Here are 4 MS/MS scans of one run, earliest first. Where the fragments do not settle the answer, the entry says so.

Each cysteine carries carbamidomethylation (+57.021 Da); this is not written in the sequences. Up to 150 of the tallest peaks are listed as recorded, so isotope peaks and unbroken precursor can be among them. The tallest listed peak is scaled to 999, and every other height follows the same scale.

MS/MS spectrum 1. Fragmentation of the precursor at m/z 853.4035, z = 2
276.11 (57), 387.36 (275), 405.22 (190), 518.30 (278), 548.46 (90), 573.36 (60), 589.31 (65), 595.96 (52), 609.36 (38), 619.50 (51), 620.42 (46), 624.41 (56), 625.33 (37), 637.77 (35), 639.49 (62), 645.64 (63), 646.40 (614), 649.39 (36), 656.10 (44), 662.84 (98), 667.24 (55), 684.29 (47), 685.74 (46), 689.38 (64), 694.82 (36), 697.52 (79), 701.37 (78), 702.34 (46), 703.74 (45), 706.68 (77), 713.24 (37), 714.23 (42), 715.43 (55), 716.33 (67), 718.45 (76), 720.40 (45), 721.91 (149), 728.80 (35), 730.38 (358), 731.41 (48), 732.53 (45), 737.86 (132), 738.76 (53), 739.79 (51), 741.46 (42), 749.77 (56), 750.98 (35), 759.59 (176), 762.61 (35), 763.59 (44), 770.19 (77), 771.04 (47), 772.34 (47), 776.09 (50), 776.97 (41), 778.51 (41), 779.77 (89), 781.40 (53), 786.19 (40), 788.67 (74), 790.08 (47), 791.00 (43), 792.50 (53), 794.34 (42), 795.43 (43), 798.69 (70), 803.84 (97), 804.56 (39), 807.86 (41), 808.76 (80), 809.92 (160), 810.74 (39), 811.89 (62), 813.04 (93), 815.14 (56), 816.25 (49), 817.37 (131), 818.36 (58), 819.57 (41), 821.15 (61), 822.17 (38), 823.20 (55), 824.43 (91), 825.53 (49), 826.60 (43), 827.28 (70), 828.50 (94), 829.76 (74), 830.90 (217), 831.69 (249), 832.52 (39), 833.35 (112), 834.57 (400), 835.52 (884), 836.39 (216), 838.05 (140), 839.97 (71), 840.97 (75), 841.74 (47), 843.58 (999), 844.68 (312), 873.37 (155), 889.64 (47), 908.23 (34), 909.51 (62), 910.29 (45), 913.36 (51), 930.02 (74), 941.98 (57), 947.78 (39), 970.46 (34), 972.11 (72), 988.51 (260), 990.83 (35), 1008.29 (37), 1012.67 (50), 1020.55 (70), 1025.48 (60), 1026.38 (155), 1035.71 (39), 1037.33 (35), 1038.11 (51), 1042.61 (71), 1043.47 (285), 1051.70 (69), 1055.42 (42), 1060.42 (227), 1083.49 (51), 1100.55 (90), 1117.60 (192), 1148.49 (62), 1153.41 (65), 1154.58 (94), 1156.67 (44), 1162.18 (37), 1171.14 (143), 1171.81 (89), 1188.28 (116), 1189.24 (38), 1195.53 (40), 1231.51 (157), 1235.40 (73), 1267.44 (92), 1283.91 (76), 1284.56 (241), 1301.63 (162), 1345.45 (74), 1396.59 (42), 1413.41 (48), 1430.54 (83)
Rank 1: VFNNNEDNIGAIEEK [0.99]
Calculated mass: 1704.7955 Da
Precursor error: -1.8 ppm
Species: Saccharomyces cerevisiae
Annotated peaks:
m/z 276.11: y2
m/z 405.22: y3
m/z 518.30: y4
m/z 646.40: y6
m/z 701.37: b6-NH3
m/z 702.34: b6-NH3 M+1
m/z 730.38: y13++
m/z 741.46: y7-H2O
m/z 759.59: y7
m/z 803.84: y14++
m/z 833.35: b7
m/z 873.37: y8
m/z 970.46: y9-H2O
m/z 988.51: y9
m/z 1043.47: b9-NH3
m/z 1060.42: b9
m/z 1100.55: y10-NH3 or b10-NH3
m/z 1117.60: y10
m/z 1231.51: y11
m/z 1284.56: b12-NH3
m/z 1301.63: b12
m/z 1430.54: b13

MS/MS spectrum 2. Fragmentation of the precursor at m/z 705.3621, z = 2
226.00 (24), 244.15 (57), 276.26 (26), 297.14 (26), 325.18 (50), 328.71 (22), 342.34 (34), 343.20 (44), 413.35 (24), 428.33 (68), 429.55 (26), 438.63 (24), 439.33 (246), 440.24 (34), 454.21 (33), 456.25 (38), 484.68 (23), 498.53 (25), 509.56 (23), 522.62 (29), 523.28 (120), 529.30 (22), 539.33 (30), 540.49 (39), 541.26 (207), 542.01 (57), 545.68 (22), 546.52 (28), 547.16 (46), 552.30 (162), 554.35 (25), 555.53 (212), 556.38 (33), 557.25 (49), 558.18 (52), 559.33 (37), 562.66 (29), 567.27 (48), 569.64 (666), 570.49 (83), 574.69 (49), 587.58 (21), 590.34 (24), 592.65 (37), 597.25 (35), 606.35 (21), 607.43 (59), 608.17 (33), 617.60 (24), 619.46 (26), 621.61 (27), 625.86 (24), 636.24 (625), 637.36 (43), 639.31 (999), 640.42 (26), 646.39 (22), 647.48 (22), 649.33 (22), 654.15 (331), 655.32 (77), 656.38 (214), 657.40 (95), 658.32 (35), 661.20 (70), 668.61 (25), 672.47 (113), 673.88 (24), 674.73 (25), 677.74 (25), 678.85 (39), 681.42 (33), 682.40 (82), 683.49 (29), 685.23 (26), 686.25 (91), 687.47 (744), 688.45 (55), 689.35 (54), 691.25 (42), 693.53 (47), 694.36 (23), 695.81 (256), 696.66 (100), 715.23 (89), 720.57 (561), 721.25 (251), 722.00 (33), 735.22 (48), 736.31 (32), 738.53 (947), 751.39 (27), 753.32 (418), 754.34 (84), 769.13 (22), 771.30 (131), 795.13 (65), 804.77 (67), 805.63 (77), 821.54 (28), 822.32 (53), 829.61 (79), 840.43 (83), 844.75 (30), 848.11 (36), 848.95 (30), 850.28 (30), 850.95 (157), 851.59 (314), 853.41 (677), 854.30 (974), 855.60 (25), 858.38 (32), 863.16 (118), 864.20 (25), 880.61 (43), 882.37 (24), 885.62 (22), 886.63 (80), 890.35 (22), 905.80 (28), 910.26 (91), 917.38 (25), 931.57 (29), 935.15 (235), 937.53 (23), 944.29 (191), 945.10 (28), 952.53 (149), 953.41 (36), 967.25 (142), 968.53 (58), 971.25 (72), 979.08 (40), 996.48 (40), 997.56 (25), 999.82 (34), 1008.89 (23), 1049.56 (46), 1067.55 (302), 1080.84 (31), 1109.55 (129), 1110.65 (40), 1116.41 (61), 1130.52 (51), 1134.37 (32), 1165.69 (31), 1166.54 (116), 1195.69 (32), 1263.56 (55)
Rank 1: ENVDTIVSLYEK [0.99]
Calculated mass: 1408.7086 Da
Precursor error: +0.8 ppm
Species: Saccharomyces cerevisiae
Annotated peaks:
m/z 226.00: b2-H2O
m/z 244.15: b2
m/z 276.26: y2
m/z 325.18: b3-H2O
m/z 343.20: b3
m/z 439.33: y3
m/z 541.26: b5-H2O
m/z 552.30: y4
m/z 639.31: y5
m/z 640.42: y5 M+1
m/z 672.47: b6
m/z 738.53: y6
m/z 753.32: b7-H2O
m/z 771.30: b7
m/z 840.43: b8-H2O
m/z 851.59: y7
m/z 858.38: b8
m/z 952.53: y8
m/z 1049.56: y9-H2O
m/z 1067.55: y9
m/z 1166.54: y10

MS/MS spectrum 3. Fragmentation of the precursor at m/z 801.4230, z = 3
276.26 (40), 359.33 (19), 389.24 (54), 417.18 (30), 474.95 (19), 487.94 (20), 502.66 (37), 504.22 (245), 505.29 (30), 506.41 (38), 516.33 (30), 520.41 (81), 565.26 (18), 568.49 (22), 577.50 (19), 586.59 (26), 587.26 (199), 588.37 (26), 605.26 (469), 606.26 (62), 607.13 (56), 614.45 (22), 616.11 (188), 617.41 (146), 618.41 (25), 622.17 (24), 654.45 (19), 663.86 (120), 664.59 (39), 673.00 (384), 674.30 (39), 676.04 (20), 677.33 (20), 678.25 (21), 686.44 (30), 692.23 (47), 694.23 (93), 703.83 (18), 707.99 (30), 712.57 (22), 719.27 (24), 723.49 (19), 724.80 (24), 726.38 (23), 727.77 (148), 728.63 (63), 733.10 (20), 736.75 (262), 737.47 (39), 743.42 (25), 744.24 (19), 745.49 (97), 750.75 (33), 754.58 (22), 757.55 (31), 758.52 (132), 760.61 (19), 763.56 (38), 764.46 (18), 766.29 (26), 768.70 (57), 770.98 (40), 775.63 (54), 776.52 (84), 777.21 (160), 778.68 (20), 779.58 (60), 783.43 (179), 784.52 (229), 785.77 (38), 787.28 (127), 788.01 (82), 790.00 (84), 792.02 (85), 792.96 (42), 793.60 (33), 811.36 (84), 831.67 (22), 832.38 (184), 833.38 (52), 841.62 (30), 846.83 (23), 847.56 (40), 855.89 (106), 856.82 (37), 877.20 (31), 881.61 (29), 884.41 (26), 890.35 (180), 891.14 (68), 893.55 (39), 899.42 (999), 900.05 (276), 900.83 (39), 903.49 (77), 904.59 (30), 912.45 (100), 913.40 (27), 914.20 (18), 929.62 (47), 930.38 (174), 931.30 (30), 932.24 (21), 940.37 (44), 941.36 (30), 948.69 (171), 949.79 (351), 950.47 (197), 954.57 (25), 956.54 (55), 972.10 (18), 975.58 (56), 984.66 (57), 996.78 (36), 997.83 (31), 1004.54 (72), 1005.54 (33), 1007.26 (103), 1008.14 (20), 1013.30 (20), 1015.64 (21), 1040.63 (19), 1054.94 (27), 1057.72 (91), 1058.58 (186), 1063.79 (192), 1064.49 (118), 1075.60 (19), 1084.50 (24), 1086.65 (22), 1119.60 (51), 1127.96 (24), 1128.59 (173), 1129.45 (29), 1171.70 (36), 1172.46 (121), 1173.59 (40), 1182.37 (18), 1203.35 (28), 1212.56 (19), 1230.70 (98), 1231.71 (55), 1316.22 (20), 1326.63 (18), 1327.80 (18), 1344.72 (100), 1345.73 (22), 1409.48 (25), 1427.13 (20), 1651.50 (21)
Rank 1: EATETKQQLNSLRANLESLEK [0.80]
Annotated peaks:
m/z 389.24: y3
m/z 504.22: a5
m/z 587.26: y5-H2O or y10++
m/z 605.26: y5
m/z 606.26: y5 M+1
m/z 616.11: b11++
m/z 758.52: y20+++
m/z 777.21: b14-H2O++ or b14-NH3++
m/z 832.38: y7
m/z 833.38: y7 M+1
m/z 890.35: b16-H2O++
m/z 899.42: b16++
m/z 903.49: y8
m/z 904.59: y8 M+1
m/z 1064.49: b19++
m/z 1172.46: y10
m/z 1173.59: y10 M+1
m/z 1230.70: b11
m/z 1231.71: b11 M+1

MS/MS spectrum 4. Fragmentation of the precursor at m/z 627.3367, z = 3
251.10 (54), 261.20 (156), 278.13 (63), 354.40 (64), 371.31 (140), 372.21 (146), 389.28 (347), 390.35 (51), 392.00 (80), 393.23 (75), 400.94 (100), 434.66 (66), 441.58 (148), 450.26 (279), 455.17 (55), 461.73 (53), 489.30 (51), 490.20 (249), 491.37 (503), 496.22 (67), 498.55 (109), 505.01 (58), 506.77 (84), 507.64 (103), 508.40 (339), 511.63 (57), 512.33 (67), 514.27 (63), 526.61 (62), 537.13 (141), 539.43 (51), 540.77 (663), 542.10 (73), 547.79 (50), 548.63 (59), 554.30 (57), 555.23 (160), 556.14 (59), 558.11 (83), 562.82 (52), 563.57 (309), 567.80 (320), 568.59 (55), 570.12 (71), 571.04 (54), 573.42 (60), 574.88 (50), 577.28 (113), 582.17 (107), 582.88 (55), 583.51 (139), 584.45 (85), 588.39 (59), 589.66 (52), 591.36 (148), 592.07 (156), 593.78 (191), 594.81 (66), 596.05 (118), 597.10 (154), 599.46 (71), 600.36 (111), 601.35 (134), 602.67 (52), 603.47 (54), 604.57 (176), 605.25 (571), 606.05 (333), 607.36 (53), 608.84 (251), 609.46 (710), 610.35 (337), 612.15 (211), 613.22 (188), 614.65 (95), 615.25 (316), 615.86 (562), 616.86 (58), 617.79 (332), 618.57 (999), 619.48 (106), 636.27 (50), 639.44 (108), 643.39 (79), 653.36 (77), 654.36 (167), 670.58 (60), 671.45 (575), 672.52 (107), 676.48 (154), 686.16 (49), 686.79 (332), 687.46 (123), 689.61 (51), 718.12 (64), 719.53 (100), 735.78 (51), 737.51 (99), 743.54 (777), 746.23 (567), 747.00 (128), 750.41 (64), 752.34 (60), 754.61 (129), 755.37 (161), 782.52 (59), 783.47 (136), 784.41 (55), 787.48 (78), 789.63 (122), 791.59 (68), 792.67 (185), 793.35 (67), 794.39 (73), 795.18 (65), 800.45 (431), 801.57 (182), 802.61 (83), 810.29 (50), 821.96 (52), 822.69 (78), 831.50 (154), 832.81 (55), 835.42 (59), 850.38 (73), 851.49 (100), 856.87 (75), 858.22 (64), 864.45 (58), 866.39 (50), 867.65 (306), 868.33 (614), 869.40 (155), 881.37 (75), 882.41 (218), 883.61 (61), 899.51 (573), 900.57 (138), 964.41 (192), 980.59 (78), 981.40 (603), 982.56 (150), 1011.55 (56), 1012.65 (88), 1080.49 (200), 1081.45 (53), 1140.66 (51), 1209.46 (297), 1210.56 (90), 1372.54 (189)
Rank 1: LKEEGSRVLIFSQMSR [0.70]
Annotated peaks:
m/z 261.20: y4++
m/z 371.31: b3
m/z 400.94: b7++
m/z 450.26: b8++
m/z 491.37: y8++
m/z 506.77: b9++
m/z 540.77: y9++
m/z 563.57: b10++
m/z 618.57: y10++
m/z 671.45: b12-H2O++
m/z 755.37: y6 or y13++
m/z 800.45: b7
m/z 801.57: b7 M+1
m/z 850.38: y7-H2O
m/z 868.33: y7
m/z 869.40: y7 M+1
m/z 899.51: b8
m/z 900.57: b8 M+1
m/z 981.40: y8
m/z 982.56: y8 M+1
m/z 1012.65: b9
m/z 1080.49: y9
m/z 1081.45: y9 M+1

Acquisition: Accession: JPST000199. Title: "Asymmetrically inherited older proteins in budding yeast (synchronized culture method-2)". The biological material was derived from Saccharomyces cerevisiae. The sample: run type: fraction series; material: daughter cells; time: one synchronized cell cycle from virgin G1 cells; fraction: 2. Proteolytic enzyme: trypsin. Recorded on LTQ Orbitrap. Fragment m/z values are accurate only to about 0.5.